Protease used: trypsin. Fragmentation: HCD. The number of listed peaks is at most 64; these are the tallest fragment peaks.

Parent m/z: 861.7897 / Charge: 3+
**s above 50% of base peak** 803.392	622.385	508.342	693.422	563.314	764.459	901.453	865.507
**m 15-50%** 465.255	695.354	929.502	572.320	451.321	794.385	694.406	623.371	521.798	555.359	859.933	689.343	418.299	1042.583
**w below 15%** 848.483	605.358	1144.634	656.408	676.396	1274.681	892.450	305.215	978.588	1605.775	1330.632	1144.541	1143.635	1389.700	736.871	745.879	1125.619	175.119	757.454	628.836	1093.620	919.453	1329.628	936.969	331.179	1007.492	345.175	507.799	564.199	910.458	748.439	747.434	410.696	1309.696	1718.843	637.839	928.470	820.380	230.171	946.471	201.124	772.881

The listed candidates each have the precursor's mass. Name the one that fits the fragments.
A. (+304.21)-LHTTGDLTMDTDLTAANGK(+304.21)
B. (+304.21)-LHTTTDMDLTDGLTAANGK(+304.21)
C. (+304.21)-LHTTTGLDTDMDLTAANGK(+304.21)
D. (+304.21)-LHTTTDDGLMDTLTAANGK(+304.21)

Option A. Matching b and y ions: 28 for A, 16 for B, 20 for C and 18 for D.

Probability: 0.99
Identified fragments:
305.215 intact tag
418.299 b1
451.321 y1
465.255 b6^2
508.342 y2
521.798 b7^2
555.359 b2
563.314 b8-H2O^2
572.320 b8^2
605.358 y3-NH3
622.385 y3
628.836 b9-H2O^2
637.839 b9^2
656.408 b3
676.396 y4-NH3
693.422 y4
695.354 b10^2
736.871 b11-H2O^2
745.879 b11^2
747.434 y5-NH3
757.454 b4
764.459 y5
794.385 b12-H2O^2
803.392 b12^2
848.483 y6-NH3
859.933 b13^2
865.507 y6
901.453 b14-H2O^2
910.458 b14^2
929.502 b6
936.969 b15-H2O^2
978.588 y7
1042.583 b7
1093.620 y8
1125.619 b8-H2O
1143.635 b8
1144.634 b8 M+1
1274.681 b9
1309.696 y10
1389.700 b10
1605.775 b12